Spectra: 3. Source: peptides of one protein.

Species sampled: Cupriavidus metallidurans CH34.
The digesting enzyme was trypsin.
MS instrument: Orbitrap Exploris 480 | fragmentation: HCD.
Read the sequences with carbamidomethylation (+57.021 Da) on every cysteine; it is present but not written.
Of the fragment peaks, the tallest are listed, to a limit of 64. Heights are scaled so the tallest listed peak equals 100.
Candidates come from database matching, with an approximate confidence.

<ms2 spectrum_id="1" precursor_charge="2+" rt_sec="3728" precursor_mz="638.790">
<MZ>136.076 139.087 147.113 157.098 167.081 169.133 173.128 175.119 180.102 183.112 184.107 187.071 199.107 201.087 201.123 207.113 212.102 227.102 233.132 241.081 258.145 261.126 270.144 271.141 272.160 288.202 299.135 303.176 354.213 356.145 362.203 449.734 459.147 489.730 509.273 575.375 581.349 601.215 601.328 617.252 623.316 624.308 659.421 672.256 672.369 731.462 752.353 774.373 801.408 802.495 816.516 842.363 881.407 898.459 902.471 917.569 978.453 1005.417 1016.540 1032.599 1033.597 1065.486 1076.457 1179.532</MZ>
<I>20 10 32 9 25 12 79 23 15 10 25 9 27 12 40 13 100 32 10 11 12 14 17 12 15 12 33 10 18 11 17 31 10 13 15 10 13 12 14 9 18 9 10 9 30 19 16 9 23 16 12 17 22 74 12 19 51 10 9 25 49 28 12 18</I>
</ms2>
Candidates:
- PNSPEENFSQK [strong]
Assigned peaks: b2+ at 212.102; y8+ at 978.453; b3+ at 299.135; y1+ at 147.113; y9+ at 1065.486; a2+ at 184.107; y7+ at 881.407; y10+ at 1179.532; y5+ at 623.316; y3+ at 362.203; y6+ at 752.353; y4+ at 509.273; y8++ at 489.730; y2-NH3+ at 258.145; a3+ at 271.141; int(PEE) at 356.145

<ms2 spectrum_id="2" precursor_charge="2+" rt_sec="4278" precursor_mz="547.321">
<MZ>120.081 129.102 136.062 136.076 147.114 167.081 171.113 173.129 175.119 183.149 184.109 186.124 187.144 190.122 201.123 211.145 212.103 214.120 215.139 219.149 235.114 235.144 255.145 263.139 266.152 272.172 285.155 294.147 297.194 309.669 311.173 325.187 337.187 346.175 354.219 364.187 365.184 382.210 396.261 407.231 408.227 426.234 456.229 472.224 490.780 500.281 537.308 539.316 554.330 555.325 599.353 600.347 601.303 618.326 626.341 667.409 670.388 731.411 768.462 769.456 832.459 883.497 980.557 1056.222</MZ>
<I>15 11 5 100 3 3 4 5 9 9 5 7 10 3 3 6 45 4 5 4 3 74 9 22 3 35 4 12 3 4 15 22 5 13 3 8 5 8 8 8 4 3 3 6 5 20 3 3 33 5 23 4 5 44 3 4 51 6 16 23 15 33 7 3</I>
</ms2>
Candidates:
- LPNVAVVEPR [very strong]
Assigned peaks: y6+ at 670.388; y2+ at 272.172; y8+ at 883.497; y7+ at 769.456; y5+ at 599.353; b3+ at 325.187; y4+ at 500.281; int(PNV) at 311.173; a2+ at 183.149; y2-NH3+ at 255.145; y1+ at 175.119; b4-NH3+ at 407.231; int(PNVA) at 382.210; y9+ at 980.557; b2+ at 211.145; y9++ at 490.780; int(NVA) at 285.155; a3+ at 297.194

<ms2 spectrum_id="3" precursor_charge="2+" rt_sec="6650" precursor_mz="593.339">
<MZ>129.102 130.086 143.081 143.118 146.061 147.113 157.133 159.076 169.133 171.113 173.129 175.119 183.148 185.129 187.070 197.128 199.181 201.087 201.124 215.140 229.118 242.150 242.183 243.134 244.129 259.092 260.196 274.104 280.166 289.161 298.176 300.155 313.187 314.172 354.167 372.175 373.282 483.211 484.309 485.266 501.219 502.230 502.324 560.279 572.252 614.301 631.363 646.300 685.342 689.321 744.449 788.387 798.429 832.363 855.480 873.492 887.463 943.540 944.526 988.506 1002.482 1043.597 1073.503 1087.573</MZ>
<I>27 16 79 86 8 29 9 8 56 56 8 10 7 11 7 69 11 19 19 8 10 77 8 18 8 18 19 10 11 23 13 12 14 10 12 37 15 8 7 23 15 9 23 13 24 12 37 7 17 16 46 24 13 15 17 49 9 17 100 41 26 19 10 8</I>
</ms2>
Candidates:
- AAVAQ[Deamidated]IEELLK [very strong]
Assigned peaks: y8+ at 944.526; b2+ at 143.081; b3+ at 242.150; y7+ at 873.492; y6+ at 744.449; y5+ at 631.363; int(Q[Deamidated]IE) at 372.175; y1+ at 147.113; y1-H2O+ at 129.102; y4+ at 502.324; y2+ at 260.196; y9+ at 1043.597; y7-H2O+ at 855.480; y1-NH3+ at 130.086; int(Q[Deamidated]IEE) at 501.219; y3+ at 373.282; b4+ at 313.187; int(Q[Deamidated]IE-H2O) at 354.167; int(VAQ[Deamidated]) at 300.155; int(AQ[Deamidated]I) at 314.172; y4-H2O+ at 484.309

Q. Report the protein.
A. Large ribosomal subunit protein uL4 (rplD, Q1LI38).

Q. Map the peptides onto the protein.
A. PNSPEENFSQK (90-100), LPNVAVVEPR (169-178), AAVAQIEELLK (196-206).

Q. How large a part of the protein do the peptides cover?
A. 16% of the protein: 32 of 206 residues.